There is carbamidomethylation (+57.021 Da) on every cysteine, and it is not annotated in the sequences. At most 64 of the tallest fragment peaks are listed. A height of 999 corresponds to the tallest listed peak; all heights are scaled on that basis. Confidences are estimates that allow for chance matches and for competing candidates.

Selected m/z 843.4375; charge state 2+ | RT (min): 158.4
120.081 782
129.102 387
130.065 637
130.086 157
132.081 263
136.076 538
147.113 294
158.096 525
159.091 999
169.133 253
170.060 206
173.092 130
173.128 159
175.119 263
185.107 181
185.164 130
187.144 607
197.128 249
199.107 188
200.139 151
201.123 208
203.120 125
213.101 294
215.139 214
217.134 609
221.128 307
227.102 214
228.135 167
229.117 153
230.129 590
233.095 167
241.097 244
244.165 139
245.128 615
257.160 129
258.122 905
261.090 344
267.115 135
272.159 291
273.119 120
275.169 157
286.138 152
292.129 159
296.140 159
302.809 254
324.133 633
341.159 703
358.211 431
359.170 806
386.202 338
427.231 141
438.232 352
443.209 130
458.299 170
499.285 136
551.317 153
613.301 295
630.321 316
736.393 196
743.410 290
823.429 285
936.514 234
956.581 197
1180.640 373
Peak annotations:
147.113  y1
275.169  y2
438.232  y3
551.317  y4
736.393  y6
823.429  y7
936.514  y8
1180.640  y10
258.122  b2
359.170  b3
129.102  y1-H2O
130.086  y1-NH3
257.160  y2-H2O
341.159  b3-H2O
230.129  a2
272.159  internal LSA
273.119  internal SAN
358.211  internal PFL
386.202  internal LSAN
630.321  internal PFLSAN
120.081  Imm-F
136.076  Imm-Y
159.091  Imm-W
First choice: WATFPFLSANIYQK (confidence 99%)
Elemental formula: C83H116N18O20
Monoisotopic mass: 1684.8613 Da
Precursor mass error: -0.5 ppm
Explained intensity: 47%
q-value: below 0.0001
Taxon: Proteus mirabilis
Neutral mass: 1684.860 Da
Residues whose order the peaks leave open: W1-A2, P5-F6, A9-N10

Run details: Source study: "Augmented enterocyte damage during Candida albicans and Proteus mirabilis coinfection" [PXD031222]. Species listed for the study: Candida albicans and Proteus mirabilis HI4320. The sample: strain: HI4320; medium: KBM cell culture medium; treatment: none (unconditioned medium); time: 5 h. Proteins were cut into peptides with trypsin. The instrument in this experiment was Q Exactive HF.